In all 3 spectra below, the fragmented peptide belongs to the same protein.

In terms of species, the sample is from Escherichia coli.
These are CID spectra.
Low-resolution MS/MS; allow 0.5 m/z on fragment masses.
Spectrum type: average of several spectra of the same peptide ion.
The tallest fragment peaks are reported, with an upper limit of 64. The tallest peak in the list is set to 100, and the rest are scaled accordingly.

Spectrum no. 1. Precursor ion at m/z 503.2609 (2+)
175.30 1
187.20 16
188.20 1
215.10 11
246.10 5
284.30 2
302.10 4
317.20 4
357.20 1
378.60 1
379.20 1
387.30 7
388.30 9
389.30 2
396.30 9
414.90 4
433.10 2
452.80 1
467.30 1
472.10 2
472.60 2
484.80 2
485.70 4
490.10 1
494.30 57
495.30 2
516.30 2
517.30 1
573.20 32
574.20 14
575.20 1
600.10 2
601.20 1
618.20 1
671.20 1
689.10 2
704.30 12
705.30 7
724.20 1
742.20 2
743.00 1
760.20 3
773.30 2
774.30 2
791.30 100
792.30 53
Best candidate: TLSMGQAAAR, probability 0.99
Fragment ions: 187.20: a2+, 215.10: b2+, 246.10: y2+, 302.10: b3+, 317.20: y3+, 387.30: y8-H2O++, 388.30: y4+, 389.30: y4+ M+1, 396.30: y8++, 494.30: p-H2O++, 573.20: y6+, 574.20: y6+ M+1, 704.30: y7+, 705.30: y7+ M+1, 742.20: b8-H2O+, 760.20: b8+, 773.30: y8-H2O+, 791.30: y8+, 792.30: y8+ M+1

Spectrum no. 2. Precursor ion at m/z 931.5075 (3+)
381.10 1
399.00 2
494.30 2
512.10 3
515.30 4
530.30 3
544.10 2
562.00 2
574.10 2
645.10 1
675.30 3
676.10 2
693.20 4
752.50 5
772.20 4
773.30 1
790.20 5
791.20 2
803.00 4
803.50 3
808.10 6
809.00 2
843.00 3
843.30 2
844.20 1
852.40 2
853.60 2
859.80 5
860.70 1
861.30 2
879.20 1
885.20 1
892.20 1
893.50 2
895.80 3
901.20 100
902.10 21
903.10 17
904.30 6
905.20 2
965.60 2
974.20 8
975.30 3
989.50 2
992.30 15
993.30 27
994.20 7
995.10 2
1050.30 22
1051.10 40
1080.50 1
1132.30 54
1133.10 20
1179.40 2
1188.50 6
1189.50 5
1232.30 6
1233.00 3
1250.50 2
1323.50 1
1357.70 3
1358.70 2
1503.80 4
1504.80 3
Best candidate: SELSLYDIAPVTPGVAVDLSHIPTAVK, probability 0.99
Fragment ions: 512.10: b5-H2O+, 515.30: y5+, 530.30: b5+, 693.20: b6+, 752.50: y15++, 790.20: b7-H2O+, 791.20: b7-H2O+ M+1, 803.00: y16++, 901.20: y18++, 974.20: b9-H2O+, 975.30: b9-H2O+ M+1, 992.30: b9+, 993.30: y20++, 1050.30: y21++, 1132.30: y22++, 1232.30: y24++, 1250.50: y12+, 1503.80: y15+, 1504.80: y15+ M+1

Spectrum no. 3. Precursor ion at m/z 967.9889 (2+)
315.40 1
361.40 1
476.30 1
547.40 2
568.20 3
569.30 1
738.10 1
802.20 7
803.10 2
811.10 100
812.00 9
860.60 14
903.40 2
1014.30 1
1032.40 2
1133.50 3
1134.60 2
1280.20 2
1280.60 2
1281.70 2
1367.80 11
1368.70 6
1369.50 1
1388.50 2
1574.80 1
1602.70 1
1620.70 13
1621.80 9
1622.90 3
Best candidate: SQVPGVSFTEQEVADLTK, probability 0.99
Fragment ions: 568.20: b6+, 569.30: b6+ M+1, 802.20: b8+, 803.10: b8+ M+1, 811.10: y15++, 860.60: y16++, 1133.50: y10+, 1134.60: y10+ M+1, 1280.60: y11+, 1367.80: y12+, 1368.70: y12+ M+1, 1388.50: b13+, 1602.70: y15-H2O+, 1620.70: y15+, 1621.80: y15+ M+1

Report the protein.
Malate dehydrogenase (mdh, P61889).

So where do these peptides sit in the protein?
SELSLYDIAPVTPGVAVDLSHIPTAVK (28-54), SQVPGVSFTEQEVADLTK (187-204), TLSMGQAAAR (224-233).

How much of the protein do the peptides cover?
55/312 residues (18%).